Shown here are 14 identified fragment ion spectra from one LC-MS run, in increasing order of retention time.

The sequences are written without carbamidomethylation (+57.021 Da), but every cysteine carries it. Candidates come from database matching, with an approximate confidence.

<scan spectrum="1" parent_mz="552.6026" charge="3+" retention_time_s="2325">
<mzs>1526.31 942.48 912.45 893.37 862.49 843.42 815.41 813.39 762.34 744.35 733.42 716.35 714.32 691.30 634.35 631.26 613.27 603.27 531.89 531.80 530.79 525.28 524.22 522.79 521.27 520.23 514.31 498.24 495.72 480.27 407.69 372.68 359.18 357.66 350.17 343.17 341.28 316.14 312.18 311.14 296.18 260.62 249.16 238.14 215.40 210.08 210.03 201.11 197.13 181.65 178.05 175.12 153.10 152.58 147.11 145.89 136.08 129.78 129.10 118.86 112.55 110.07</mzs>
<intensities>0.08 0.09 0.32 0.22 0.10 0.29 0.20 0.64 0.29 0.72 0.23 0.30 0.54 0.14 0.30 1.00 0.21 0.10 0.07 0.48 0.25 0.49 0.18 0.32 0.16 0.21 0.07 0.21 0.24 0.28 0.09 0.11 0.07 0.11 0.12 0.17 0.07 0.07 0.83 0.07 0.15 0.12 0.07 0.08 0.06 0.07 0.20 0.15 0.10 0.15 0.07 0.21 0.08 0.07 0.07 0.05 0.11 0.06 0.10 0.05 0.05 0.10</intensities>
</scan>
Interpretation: RADCQIVVTDADHR
Match confidence: almost certain, 99%
Competing matches: n/a
Molecular formula: C66H110N24O24S; Calculated monoisotopic mass: 1654.7846 Da; Cleavages seen: 9 of 13; Protein: Medium/long-chain-fatty-acid--CoA ligase FadD17 (fadD1, P72007); Precursor neutral mass: 1654.786 Da
Peaks accounted for: 110.07: immonium H | 175.12: y1 | 312.18: y2 | 316.14: b5(2+) | 343.17: b3 | 357.66: y6(2+) | 372.68: b6(2+) | 498.24: y4 | 603.27: a5 | 613.27: y5 | 631.26: b5 | 714.32: y6 | 716.35: a6 | 744.35: b6 | 813.39: y7 | 843.42: b7 | 912.45: y8 | 942.48: b8

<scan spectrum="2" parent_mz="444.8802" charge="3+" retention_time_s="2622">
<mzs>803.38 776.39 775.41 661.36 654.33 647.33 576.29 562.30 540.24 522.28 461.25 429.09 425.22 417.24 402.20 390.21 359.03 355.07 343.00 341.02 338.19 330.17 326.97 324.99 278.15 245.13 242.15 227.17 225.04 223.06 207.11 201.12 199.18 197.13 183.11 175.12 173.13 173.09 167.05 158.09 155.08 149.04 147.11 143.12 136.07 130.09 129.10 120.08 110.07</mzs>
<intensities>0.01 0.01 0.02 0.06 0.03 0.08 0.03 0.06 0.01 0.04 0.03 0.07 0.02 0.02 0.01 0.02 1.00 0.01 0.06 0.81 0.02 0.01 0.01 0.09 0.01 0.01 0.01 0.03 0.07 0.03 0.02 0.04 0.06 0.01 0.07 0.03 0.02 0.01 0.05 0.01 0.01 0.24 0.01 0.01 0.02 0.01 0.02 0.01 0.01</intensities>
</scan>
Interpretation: EVEATGSHPFMK
Match confidence: highly likely, 90%
Competing matches: n/a
Molecular formula: C58H89N15O19S; Calculated monoisotopic mass: 1331.6180 Da; Cleavages seen: 6 of 11; Protein: Replicative DNA helicase DnaB (dnaB, P9WMR3); Precursor neutral mass: 1331.619 Da
Peaks accounted for: 110.07: immonium H | 120.08: immonium F | 129.10: y1-18 | 130.09: y1-17 | 147.11: y1 | 201.12: a2 | 278.15: y2 | 330.17: y5(2+) | 402.20: y7(2+) | 425.22: y3 | 522.28: y4 | 803.38: y7
Probable second peptide in the scan: LLVTAGGTR (2+), giving 175.12: y1 | 227.17: b2 | 390.21: y4 | 461.25: y5 | 562.30: y6 | 661.36: y7

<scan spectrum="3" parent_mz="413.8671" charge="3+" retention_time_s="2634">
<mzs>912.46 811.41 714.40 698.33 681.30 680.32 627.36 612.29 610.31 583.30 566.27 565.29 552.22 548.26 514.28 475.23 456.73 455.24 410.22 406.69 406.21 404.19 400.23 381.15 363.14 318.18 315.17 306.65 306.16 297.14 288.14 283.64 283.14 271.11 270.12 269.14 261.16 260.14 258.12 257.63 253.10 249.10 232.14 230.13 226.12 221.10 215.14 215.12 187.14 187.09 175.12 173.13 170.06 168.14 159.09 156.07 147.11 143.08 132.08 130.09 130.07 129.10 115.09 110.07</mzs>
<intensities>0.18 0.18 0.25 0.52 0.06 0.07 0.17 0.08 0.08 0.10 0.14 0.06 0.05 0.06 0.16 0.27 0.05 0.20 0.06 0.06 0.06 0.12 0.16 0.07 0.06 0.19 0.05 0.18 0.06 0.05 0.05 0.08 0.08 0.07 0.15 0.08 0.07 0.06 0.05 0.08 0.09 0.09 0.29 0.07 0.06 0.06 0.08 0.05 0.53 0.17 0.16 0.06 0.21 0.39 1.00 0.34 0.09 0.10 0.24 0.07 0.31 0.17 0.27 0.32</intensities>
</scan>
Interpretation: QWLAEHAGDGR
Match confidence: almost certain, 99%
Competing matches: n/a
Molecular formula: C53H78N18O17; Calculated monoisotopic mass: 1238.5792 Da; Cleavages seen: 6 of 10; Protein: DNA polymerase I (polA, P9WNU5); Precursor neutral mass: 1238.579 Da
Peaks accounted for: 110.07: immonium H | 159.09: immonium W | 175.12: y1 | 215.12: y2-17 | 232.14: y2 | 297.14: b2-18 | 306.65: y6(2+) | 381.15: internal HAGD | 400.23: a3 | 404.19: y4 | 406.69: y8(2+) | 410.22: b3-18 | 475.23: y5 | 610.31: b5-18 | 612.29: y6
Probable second peptide in the scan: AAWTIDQHGNK (3+), giving 143.08: b2 | 147.11: y1 | 261.16: y2 | 318.18: y3 | 455.24: y4 | 583.30: y5 | 698.33: y6 | 811.41: y7 | 912.46: y8

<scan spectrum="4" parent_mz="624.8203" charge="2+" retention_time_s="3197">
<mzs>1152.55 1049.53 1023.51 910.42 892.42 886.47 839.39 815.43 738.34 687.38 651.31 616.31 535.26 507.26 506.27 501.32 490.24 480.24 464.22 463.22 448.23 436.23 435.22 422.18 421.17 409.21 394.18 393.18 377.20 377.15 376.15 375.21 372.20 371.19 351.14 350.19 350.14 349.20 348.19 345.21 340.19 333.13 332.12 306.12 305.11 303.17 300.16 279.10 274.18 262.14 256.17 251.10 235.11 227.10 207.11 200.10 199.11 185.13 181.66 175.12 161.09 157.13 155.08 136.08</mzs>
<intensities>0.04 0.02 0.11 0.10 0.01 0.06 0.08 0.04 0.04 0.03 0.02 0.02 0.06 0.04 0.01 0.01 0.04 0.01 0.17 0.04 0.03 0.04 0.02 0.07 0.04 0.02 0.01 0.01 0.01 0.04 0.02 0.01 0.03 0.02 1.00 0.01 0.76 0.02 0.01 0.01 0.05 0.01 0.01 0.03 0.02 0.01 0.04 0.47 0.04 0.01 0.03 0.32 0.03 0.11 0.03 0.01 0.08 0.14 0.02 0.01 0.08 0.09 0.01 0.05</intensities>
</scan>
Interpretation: GAAYAQADNVIR
Match confidence: highly likely, 90%
Competing matches: n/a
Molecular formula: C53H85N17O18; Calculated monoisotopic mass: 1247.6258 Da; Cleavages seen: 6 of 11; Protein: Probable oxalyl-CoA decarboxylase OxcA (oxcA, O53639); Precursor neutral mass: 1247.626 Da
Peaks accounted for: 136.08: immonium Y | 175.12: y1 | 200.10: b3 | 435.22: y8-17(2+) | 501.32: y4 | 616.31: precursor-17(2+) | 687.38: y6 | 815.43: y7 | 886.47: y8 | 1049.53: y9
Probable second peptide in the scan: PELATSGNAFDK (2+), giving 227.10: b2 | 262.14: y2 | 340.19: b3 | 409.21: y3 | 480.24: y4 | 651.31: y6 | 738.34: y7 | 839.39: y8 | 910.42: y9 | 1023.51: y10 | 1152.55: y11

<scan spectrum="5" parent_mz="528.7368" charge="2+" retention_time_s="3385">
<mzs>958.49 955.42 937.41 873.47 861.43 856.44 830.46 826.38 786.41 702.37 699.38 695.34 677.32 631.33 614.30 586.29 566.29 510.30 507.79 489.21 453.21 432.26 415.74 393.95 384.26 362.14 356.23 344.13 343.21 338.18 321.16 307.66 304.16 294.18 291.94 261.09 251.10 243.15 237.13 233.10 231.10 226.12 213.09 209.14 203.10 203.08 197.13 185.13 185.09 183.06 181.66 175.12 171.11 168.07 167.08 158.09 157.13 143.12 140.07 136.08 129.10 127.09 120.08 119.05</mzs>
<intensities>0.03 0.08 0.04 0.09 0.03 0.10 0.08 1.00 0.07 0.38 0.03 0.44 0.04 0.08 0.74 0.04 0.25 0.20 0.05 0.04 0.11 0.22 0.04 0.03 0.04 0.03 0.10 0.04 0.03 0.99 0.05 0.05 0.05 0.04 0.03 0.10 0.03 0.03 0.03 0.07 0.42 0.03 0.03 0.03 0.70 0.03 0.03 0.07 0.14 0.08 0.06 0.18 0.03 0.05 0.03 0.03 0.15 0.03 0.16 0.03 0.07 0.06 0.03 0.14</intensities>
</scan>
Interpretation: TEMELDYR
Match confidence: almost certain, 99%
Competing matches: n/a
Molecular formula: C44H69N11O17S; Calculated monoisotopic mass: 1055.4594 Da; Cleavages seen: 7 of 7; Protein: Probable conserved ATP-binding protein ABC transporter (Rv3197, O53343); Precursor neutral mass: 1055.459 Da
Peaks accounted for: 136.08: immonium Y | 158.09: y1-17 | 175.12: y1 | 203.10: a2 | 213.09: b2-18 | 231.10: b2 | 233.10: internal EM-28 | 261.09: internal EM | 321.16: y2-17 | 338.18: y2 | 344.13: b3-18 | 362.14: b3 | 453.21: y3 | 566.29: y4 | 677.32: y5-18 | 695.34: y5 | 826.38: y6 | 937.41: y7-18 | 955.42: y7

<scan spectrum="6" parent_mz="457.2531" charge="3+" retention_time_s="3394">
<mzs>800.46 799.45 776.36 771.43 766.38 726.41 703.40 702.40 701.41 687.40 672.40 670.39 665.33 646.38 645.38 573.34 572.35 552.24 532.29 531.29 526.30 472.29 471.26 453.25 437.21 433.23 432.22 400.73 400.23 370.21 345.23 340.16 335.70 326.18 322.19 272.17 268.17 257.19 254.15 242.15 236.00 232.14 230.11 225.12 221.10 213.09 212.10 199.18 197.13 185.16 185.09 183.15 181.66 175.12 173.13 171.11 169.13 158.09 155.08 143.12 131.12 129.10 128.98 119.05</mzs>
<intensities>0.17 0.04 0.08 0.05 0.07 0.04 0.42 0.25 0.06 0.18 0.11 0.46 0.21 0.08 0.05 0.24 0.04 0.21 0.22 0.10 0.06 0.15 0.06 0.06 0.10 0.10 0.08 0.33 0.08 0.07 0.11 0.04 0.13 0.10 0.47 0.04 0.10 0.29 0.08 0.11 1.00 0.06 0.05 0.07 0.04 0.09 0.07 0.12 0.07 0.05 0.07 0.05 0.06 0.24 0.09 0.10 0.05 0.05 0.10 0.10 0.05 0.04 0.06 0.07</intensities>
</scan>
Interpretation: LQQTQTPDLAVR
Match confidence: almost certain, 99%
Competing matches: n/a
Molecular formula: C58H100N18O20; Calculated monoisotopic mass: 1368.7361 Da; Cleavages seen: 8 of 11; Protein: Probable succinate dehydrogenase [iron-sulfur subunit] (Succinic dehydrogenase) (Rv0247c, O53669); Precursor neutral mass: 1368.737 Da
Peaks accounted for: 158.09: y1-17 | 175.12: y1 | 225.12: b2-17 | 242.15: b2 | 335.70: y6(2+) | 345.23: y3 | 370.21: b3 | 453.25: b4-18 | 471.26: b4 | 573.34: y5 | 670.39: y6 | 771.43: y7

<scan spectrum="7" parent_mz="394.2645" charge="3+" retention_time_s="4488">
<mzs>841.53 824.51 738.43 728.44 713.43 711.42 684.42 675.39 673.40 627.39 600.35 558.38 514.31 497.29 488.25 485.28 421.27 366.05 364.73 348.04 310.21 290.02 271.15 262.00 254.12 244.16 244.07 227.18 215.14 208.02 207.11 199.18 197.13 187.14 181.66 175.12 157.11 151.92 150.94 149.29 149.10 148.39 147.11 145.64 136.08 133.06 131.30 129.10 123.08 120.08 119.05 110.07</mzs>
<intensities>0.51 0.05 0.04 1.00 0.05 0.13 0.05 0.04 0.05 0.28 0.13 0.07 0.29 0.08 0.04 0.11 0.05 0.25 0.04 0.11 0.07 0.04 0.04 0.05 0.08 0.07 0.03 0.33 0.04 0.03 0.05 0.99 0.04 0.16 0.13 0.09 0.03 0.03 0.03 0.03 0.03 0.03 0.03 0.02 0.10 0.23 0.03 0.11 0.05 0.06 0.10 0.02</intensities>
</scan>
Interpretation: ILIITINRPK
Match confidence: almost certain, 99%
Competing matches: n/a
Molecular formula: C55H101N15O13; Calculated monoisotopic mass: 1179.7703 Da; Cleavages seen: 7 of 9; Protein: Enoyl-CoA hydratase EchA19 (echA1, P96404); Precursor neutral mass: 1179.772 Da
Peaks accounted for: 129.10: y1-18 | 147.11: y1 | 187.14: internal IT-28 | 197.13: internal IT-18 | 199.18: a2 | 215.14: internal IT | 227.18: b2 | 244.16: y2 | 271.15: internal NR | 364.73: y6(2+) | 421.27: y7(2+) | 485.28: internal TINR | 497.29: y4-17 | 514.31: y4 | 627.39: y5 | 711.42: y6-17 | 728.44: y6 | 824.51: y7-17 | 841.53: y7

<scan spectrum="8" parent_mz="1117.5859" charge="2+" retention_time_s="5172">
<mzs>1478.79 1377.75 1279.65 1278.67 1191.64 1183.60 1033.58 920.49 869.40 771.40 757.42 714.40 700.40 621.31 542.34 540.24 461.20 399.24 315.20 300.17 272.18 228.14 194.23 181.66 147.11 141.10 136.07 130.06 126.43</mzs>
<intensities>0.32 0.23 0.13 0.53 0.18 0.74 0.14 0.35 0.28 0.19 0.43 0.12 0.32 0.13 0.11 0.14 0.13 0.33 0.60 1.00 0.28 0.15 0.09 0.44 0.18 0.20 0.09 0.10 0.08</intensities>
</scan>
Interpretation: AVGADGSVVTVSGTLYGPQLSQK
Match confidence: highly likely, 90%
Competing matches: n/a
Molecular formula: C97H160N26O34; Calculated monoisotopic mass: 2233.1590 Da; Cleavages seen: 10 of 22; Protein: D-3-phosphoglycerate dehydrogenase (serA, P9WNX3); Precursor neutral mass: 2233.157 Da
Peaks accounted for: 136.07: immonium Y | 147.11: y1 | 228.14: b3 | 540.24: b7-18 | 700.40: y6 | 757.42: y7 | 920.49: y8 | 1033.58: y9 | 1183.60: b14-18 | 1191.64: y11 | 1278.67: y12 | 1377.75: y13 | 1478.79: y14

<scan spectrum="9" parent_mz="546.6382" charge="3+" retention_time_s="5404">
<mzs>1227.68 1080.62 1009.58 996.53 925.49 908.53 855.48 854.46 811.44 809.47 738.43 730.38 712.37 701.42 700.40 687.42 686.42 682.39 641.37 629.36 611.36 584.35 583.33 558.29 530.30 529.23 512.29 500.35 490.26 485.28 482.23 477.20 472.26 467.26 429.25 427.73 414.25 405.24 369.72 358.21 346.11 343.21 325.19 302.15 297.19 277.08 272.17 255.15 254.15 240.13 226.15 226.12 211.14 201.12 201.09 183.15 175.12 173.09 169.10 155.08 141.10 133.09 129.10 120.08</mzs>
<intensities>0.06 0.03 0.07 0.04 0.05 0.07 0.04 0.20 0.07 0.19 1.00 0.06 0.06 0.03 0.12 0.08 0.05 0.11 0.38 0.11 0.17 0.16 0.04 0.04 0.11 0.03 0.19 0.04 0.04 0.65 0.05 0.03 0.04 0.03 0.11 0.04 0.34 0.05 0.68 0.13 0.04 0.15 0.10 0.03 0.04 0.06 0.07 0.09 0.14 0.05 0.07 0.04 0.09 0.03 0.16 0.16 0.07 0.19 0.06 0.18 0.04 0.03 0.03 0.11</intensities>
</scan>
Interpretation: AEPIFATVAPGVAAAPR
Match confidence: almost certain, 99%
Competing matches: n/a
Molecular formula: C75H120N20O21; Calculated monoisotopic mass: 1636.8937 Da; Cleavages seen: 14 of 16; Protein: Probable 6-phosphogluconate dehydrogenase,decarboxylating Gnd2 (gnd2, O06574); Precursor neutral mass: 1636.893 Da
Peaks accounted for: 120.08: immonium F | 141.10: internal AP-28 | 155.08: internal PG | 169.10: internal AP | 173.09: a2 | 175.12: y1 | 183.15: internal PI-28 | 201.09: b2 | 201.12: internal TV | 211.14: internal PI | 226.12: internal APG | 240.13: internal AAP | 254.15: internal PGV | 255.15: y2-17 | 272.17: y2 | 325.19: internal VAPG | 343.21: y3 | 358.21: internal PIF | 369.72: y8(2+) | 405.24: y9(2+) | 414.25: y4 | 429.25: internal PIFA | 467.26: internal PGVAAA | 485.28: y5 | 530.30: a5 | 558.29: b5 | 584.35: y6 | 641.37: y7 | 712.37: b7-18 | 730.38: b7 | 738.43: y8 | 809.47: y9 | 811.44: b8-18 | 908.53: y10 | 1009.58: y11 | 1080.62: y12 | 1227.68: y13

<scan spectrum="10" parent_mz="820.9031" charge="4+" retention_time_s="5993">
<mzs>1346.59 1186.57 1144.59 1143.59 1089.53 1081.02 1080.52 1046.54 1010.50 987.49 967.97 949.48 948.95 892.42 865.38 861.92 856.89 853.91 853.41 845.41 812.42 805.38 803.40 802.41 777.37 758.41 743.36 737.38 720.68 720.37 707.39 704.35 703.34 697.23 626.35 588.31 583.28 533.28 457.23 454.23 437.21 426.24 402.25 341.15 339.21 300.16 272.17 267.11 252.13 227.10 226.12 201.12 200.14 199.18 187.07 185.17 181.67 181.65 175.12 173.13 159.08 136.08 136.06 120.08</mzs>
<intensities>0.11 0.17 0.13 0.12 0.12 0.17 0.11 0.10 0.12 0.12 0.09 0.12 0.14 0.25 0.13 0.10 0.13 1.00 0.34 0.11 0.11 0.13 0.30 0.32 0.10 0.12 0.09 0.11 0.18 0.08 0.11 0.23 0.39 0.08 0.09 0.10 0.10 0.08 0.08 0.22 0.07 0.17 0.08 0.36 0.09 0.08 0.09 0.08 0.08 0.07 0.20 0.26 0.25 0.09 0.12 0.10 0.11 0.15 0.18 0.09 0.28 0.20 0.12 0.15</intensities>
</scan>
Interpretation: STTQLINPATEEVLASVDHTDANAVDDAVQR
Match confidence: highly likely, 90%
Competing matches: n/a
Molecular formula: C136H222N40O54; Calculated monoisotopic mass: 3279.5855 Da; Cleavages seen: 10 of 30; Protein: Putative succinate-semialdehyde dehydrogenase [NADP(+)] 2 (aldC, O33340); Precursor neutral mass: 3279.583 Da
Peaks accounted for: 175.12: y1 | 402.25: y3 | 588.31: y5 | 626.35: b6-18 | 703.34: y6 | 758.41: b7 | 802.41: y7 | 856.89: y16(2+) | 892.42: y17(2+) | 948.95: y18(2+) | 987.49: y9 | 1010.50: b10-17

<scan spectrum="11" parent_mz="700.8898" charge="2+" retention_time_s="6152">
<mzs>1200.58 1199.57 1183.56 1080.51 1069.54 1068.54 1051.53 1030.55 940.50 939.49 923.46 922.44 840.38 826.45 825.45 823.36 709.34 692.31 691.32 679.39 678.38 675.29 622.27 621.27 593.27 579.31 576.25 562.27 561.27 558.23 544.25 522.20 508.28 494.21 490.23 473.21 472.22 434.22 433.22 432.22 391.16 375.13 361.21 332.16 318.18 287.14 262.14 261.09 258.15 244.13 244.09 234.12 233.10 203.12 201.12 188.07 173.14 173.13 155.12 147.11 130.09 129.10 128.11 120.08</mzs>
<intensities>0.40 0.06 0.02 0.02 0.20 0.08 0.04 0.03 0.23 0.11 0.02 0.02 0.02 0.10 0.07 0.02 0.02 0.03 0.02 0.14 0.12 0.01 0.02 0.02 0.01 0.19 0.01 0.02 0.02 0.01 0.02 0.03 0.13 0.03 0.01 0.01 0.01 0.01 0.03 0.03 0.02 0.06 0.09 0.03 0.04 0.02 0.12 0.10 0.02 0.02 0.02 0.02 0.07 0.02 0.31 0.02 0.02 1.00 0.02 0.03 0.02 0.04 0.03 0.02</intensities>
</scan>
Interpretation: SIGLSEAVNELIR
Match confidence: highly likely, 90%
Competing matches: n/a
Molecular formula: C60H105N17O21; Calculated monoisotopic mass: 1399.7671 Da; Cleavages seen: 3 of 12; Protein: Ribbon-helix-helix protein CopG domain-containing protein (Rv2132, O06243); Precursor neutral mass: 1399.765 Da
Peaks accounted for: 173.13: a2 | 201.12: b2 | 258.15: b3 | 1030.55: y9
Probable second peptide in the scan: TVMENFVAFVDK (2+), giving 147.11: y1 | 262.14: y2 | 332.16: b3 | 361.21: y3 | 508.28: y4 | 579.31: y5 | 678.38: y6 | 825.45: y7 | 939.49: y8 | 1068.54: y9 | 1199.57: y10

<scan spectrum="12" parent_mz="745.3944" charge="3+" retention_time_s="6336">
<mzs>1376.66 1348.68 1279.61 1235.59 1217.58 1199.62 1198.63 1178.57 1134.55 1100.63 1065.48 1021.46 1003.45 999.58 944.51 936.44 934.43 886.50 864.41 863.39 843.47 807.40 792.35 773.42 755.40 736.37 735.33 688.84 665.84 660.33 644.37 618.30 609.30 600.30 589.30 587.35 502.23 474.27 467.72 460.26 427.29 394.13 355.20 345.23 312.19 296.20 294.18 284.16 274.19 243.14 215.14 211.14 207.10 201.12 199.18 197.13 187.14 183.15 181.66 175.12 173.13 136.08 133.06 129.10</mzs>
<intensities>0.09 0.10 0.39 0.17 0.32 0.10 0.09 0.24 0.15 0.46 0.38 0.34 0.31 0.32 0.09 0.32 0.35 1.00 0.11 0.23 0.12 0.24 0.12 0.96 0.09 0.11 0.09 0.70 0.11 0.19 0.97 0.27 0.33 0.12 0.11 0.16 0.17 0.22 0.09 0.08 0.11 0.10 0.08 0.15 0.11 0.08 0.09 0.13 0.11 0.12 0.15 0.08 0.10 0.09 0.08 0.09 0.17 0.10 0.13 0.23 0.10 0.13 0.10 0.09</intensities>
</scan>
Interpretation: KAQDEYGAASITILEGLEAVR
Match confidence: almost certain, 99%
Competing matches: n/a
Molecular formula: C97H160N26O34; Calculated monoisotopic mass: 2233.1590 Da; Cleavages seen: 15 of 20; Protein: DNA gyrase subunit B (gyrB, P9WG45); Precursor neutral mass: 2233.161 Da
Peaks accounted for: 136.08: immonium Y | 173.13: internal SI-28 | 175.12: y1 | 187.14: internal IT-28 | 197.13: internal IT-18 | 201.12: internal SI | 215.14: internal IT | 243.14: internal LE | 274.19: y2 | 294.18: y5(2+) | 345.23: y3 | 467.72: b9(2+) | 474.27: y4 | 502.23: b10-18(2+) | 587.35: y5 | 609.30: b12-18(2+) | 618.30: b12(2+) | 644.37: y6 | 665.84: b13-18(2+) | 735.33: b6 | 755.40: y7-18 | 773.42: y7 | 792.35: b7 | 863.39: b8 | 886.50: y8 | 934.43: b9 | 999.58: y9 | 1003.45: b10-18 | 1021.46: b10 | 1100.63: y10 | 1134.55: b11 | 1217.58: b12-18 | 1235.59: b12 | 1348.68: b13
Probable second peptide in the scan: IPTLEEFAEAVDR (2+), giving 211.14: b2 | 312.19: b3 | 589.30: y5 | 660.33: y6 | 807.40: y7 | 936.44: y8 | 1065.48: y9 | 1178.57: y10 | 1279.61: y11 | 1376.66: y12

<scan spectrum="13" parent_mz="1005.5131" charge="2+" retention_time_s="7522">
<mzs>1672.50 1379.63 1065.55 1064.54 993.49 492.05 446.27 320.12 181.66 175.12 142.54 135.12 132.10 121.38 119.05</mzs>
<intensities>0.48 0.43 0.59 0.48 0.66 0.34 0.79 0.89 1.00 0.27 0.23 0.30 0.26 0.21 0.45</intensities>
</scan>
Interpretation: GFDVVLDSLAGEFVDASLR
Match confidence: highly likely, 90%
Competing matches: n/a
Molecular formula: C90H140N22O30; Calculated monoisotopic mass: 2009.0106 Da; Cleavages seen: 5 of 18; Protein: Mycoketide-CoA synthase (pks12, I6XD69); Precursor neutral mass: 2009.012 Da
Peaks accounted for: 175.12: y1 | 320.12: b3 | 446.27: y4 | 993.49: y9 | 1064.54: y10 | 1065.55: y10 isotope

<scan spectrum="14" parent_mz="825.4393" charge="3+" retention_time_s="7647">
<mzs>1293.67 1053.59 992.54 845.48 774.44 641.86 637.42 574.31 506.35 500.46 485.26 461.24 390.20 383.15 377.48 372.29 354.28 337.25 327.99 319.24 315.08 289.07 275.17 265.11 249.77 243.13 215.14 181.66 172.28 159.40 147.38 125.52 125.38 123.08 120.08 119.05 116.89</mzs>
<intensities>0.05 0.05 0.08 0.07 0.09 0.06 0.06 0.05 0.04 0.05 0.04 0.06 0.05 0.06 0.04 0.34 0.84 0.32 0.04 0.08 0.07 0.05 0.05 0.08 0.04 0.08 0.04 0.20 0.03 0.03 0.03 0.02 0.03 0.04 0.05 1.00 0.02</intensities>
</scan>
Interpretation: ELLELVAADVESGGVFASILADQK
Match confidence: highly likely, 90%
Competing matches: n/a
Molecular formula: C110H180N26O38; Calculated monoisotopic mass: 2473.2952 Da; Cleavages seen: 9 of 23; Protein: DUF2332 domain-containing protein (Rv0690c, I6Y4G1); Precursor neutral mass: 2473.296 Da
Peaks accounted for: 120.08: immonium F | 215.14: a2 | 243.13: b2 | 275.17: y2 | 390.20: y3 | 461.24: y4 | 485.26: b4 | 774.44: y7 | 845.48: y8 | 992.54: y9 | 1053.59: b10

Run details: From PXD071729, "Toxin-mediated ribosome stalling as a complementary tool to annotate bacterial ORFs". Sample: Mycobacterium tuberculosis H37Rv. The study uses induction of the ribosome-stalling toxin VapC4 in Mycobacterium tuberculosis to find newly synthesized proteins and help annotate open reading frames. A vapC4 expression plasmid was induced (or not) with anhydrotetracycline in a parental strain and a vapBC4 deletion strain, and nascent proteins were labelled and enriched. Proteolysis was carried out with trypsin. Mass spectrometer used: Orbitrap Eclipse.